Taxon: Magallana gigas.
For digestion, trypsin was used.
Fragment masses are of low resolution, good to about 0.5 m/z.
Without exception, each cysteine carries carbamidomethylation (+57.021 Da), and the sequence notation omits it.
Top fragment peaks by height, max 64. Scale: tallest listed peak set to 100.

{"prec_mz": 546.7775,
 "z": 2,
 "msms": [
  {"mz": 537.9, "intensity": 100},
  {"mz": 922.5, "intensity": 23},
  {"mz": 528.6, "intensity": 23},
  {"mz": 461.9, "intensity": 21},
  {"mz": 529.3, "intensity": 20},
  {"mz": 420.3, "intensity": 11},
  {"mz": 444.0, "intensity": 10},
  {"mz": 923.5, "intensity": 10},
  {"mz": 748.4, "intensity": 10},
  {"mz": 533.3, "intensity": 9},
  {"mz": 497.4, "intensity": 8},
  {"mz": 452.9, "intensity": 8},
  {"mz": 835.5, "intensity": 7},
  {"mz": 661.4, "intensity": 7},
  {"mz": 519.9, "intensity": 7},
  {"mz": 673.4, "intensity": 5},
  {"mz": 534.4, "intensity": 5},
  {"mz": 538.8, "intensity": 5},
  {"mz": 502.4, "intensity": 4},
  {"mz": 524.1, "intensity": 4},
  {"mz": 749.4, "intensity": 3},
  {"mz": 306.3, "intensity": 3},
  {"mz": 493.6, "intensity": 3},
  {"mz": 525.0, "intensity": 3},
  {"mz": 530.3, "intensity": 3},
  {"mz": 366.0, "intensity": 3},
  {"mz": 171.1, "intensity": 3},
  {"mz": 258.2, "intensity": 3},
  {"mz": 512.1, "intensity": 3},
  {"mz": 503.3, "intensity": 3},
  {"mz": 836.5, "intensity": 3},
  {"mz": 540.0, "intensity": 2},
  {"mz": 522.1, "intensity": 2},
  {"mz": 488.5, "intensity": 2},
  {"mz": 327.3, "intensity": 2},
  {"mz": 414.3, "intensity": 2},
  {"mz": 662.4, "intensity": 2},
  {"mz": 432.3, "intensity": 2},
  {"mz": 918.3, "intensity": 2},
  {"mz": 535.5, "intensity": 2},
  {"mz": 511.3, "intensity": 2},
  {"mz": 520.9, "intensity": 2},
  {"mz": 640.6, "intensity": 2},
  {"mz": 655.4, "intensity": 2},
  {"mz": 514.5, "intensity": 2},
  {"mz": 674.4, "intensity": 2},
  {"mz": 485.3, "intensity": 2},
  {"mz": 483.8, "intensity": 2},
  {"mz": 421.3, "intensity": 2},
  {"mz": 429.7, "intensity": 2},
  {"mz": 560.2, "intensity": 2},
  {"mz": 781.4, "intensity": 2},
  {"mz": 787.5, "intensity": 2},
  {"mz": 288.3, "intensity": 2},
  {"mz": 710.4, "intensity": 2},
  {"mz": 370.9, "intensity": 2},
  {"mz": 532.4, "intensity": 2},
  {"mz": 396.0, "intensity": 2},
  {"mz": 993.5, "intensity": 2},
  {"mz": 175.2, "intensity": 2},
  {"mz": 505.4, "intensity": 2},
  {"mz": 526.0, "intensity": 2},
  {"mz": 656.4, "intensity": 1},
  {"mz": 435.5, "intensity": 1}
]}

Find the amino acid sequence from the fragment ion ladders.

The precursor sits at m/z 546.7775 with charge 2+, so the neutral mass is 1091.540 Da.

y ladder, starting at 19.018 for water plus a proton, read from the C-terminus:
y2 306.3: +287.3 = a gap consistent with M + R, or T + W
y3 420.3: +114.0 = N
y4 533.3: +113.0 = L/I
y5 661.4: +128.1 = K/Q
y6 748.4: +87.0 = S
y7 835.5: +87.1 = S
y8 922.5: +87.0 = S
Subtracting the last y ion from MH+: 170.0 = a gap consistent with A + V, or G + L/I

b ladder, starting at 1.007 for a proton, read from the N-terminus:
b2 171.1: +170.1 = a gap consistent with A + V, or G + L/I
b3 258.2: +87.1 = S
b5 432.3: +174.1 = perhaps S + S
b7 673.4: +241.1 = a gap consistent with K/Q + L/I
b8 787.5: +114.1 = N
The gap from the last b ion to the whole peptide (MH+, less water) is 287.0, which corresponds to a gap consistent with M + R, or T + W

These steps get as far as [gap 170.1]SSS(K/Q)LN[gap 287.3], leaving the gaps open. L is written for L/I.

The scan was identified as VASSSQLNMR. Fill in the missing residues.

Gap 170.1 -> VA (170.106)
Gap 287.3 -> MR (287.142)
Total: 1091.539 Da calculated, 1091.540 Da from the precursor.

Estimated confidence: 99%
Marked peaks: {"b2": 171.1, "b3": 258.2, "y2": 306.3, "b4-H2O": 327.3, "b5-H2O": 414.3, "y3": 420.3, "y3 isotope": 421.3, "b5": 432.3, "y8^2+": 461.9, "y9^2+": 497.4, "y4": 533.3, "precursor-H2O^2+": 537.9, "y5": 661.4, "y5 isotope": 662.4, "b7": 673.4, "b7 isotope": 674.4, "y6": 748.4, "y6 isotope": 749.4, "b8": 787.5, "y7": 835.5, "y7 isotope": 836.5, "y8": 922.5, "y8 isotope": 923.5}